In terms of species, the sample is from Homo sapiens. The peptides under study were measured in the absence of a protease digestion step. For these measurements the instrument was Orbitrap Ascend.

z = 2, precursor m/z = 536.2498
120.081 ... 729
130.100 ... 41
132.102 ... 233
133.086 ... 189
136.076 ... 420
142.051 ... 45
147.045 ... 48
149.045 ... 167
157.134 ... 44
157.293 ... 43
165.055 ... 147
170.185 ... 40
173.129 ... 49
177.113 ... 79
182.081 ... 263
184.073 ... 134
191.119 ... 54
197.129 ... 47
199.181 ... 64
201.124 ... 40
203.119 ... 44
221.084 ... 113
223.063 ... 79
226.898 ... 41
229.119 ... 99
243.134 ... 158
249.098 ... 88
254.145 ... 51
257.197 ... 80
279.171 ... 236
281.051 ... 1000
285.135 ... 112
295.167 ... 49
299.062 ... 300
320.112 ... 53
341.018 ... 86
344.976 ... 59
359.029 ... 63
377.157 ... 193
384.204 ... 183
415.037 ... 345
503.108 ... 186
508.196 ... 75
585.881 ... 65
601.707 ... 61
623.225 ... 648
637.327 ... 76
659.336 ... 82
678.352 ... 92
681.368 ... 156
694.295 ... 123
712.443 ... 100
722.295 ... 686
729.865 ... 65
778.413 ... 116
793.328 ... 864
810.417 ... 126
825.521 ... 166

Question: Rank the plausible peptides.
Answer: [-17.0265]-QHQMDVAFL
Confidence: very strong, 99%

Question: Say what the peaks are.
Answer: 132.102 = y1 +L, 279.171 = y2 +F, 249.098 = b2 +[-17.0265]-QH, 377.157 = b3 +Q, 508.196 = b4 +M, 623.225 = b5 +D, 722.295 = b6 +V, 793.328 = b7 +A, 694.295 = a6, 120.081 = immonium F

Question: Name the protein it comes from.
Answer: Pyridoxal-dependent decarboxylase domain-containing protein 1 (PDXDC1, Q6P996), residues 213 to 221; the same sequence is also encoded elsewhere (other genes: 1).

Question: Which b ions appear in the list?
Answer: b2, b3, b4, b5, b6 and b7.